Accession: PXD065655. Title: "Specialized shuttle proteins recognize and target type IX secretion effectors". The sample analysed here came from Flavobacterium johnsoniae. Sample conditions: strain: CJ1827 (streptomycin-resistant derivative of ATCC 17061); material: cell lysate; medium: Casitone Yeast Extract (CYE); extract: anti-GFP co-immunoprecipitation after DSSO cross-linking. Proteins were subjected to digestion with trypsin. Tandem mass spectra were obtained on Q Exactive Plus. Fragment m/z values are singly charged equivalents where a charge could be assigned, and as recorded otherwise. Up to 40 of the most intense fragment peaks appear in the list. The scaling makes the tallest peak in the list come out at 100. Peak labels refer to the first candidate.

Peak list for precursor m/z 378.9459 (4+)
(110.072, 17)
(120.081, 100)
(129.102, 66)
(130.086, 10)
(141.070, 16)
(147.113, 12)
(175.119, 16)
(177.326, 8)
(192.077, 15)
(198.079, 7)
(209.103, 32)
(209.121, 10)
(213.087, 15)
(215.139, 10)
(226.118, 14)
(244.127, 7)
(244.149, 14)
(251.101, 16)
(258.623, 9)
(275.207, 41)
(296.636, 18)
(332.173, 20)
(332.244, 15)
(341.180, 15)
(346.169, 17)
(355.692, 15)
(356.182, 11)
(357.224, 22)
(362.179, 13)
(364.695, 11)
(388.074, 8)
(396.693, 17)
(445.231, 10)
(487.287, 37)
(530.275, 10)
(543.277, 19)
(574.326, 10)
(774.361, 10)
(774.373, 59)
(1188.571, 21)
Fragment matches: 147.113 [y1], 275.207 [y2], 487.287 [y4], 244.149 [y4(2+)], 574.326 [y5], 209.103 [b2], 445.231 [b4], 296.636 [b5(2+)], 346.169 [b6(2+)], 396.693 [b7(2+)], 129.102 [y1-18], 130.086 [y1-17], 1188.571 [y10-17], 774.373 [b7-18], 213.087 [internal-PD], 244.127 [internal-DK], 341.180 [internal-PDK], 110.072 [Imm-H], 120.081 [Imm-F]
Suggested sequence: AHVHM(ox)VTFSPDKK
ID confidence: 0.99
Molecular formula: C67H105N19O19S
Calculated mass: 1511.7555 Da
Mass error: -0.7 ppm
Cleavages seen: 9 of 12
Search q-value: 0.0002
Protein: 6-phosphogluconolactonase (SAMN05444388_105195, A0A1M5P155)
Position in protein: 165-177